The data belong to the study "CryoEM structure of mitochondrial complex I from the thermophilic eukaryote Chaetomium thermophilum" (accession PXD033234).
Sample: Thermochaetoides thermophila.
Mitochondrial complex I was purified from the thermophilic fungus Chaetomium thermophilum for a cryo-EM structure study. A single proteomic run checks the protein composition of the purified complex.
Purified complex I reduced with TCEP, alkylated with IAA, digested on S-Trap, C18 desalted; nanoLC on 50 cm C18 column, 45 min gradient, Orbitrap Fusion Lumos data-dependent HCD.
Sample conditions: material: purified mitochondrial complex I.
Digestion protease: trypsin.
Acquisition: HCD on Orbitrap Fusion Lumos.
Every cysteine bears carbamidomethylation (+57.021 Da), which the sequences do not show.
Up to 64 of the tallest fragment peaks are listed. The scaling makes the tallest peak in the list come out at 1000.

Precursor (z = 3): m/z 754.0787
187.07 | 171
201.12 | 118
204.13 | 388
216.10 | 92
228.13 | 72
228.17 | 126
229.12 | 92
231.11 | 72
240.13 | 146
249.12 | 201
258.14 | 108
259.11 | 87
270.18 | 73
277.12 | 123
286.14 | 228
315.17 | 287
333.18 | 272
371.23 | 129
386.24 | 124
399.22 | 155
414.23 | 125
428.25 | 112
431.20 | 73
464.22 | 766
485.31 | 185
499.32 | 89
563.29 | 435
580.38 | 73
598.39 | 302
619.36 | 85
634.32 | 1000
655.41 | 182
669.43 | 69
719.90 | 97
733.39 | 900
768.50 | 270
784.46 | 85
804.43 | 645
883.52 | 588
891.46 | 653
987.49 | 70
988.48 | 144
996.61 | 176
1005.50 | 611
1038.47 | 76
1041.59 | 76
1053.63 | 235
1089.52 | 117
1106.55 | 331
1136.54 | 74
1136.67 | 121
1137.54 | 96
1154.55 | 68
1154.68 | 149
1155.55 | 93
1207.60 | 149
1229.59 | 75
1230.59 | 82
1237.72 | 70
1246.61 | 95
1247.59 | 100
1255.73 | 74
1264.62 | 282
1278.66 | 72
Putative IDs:
#1 VKGTVIGIDLGTTNSAVAVMEGK - confident, 99%
PTMs: none
Error: -0.1 ppm
Matched intensity: 87%
Backbone bonds with an ion: 19 of 22
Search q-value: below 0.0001
Protein match: Iron-sulfur cluster biogenesis chaperone, mitochondrial (CTHT_0033740, G0S5V3)
Residues: 39-61
Taxon: Chaetomium thermophilum
Neutral mass: 2259.214 Da
Residues whose order the peaks leave open: V1-K2, G3-T4, G22-K23
Fragment matches: int EG at 187.07, int TV at 201.12, y2 at 204.13, int TN at 216.10, b2 at 228.17, int ID at 229.12, int GTV-H2O at 240.13, int GTV at 258.14, int VIG at 270.18, int GID at 286.14, y3-H2O at 315.17, y3 at 333.18, int GTVI at 371.23, b4 at 386.24, int IGID at 399.22, int AVME at 431.20, y4 at 464.22, b5 at 485.31, y5 at 563.29, b6-H2O at 580.38, b6 at 598.39, b13-H2O++ at 619.36, y6 at 634.32, b7 at 655.41, b15-H2O++ at 719.90, y7 at 733.39, b8 at 768.50, y8 at 804.43, b9 at 883.52, y9 at 891.46, y10-H2O at 987.49, y10-NH3 at 988.48, b10 at 996.61, y10 at 1005.50, b11 at 1053.63, y11-NH3 at 1089.52, y11 at 1106.55, b12-H2O at 1136.67, b12 at 1154.68, y12 at 1207.60, b13-H2O at 1237.72, y13-H2O at 1246.61, y13-NH3 at 1247.59, b13 at 1255.73, y13 at 1264.62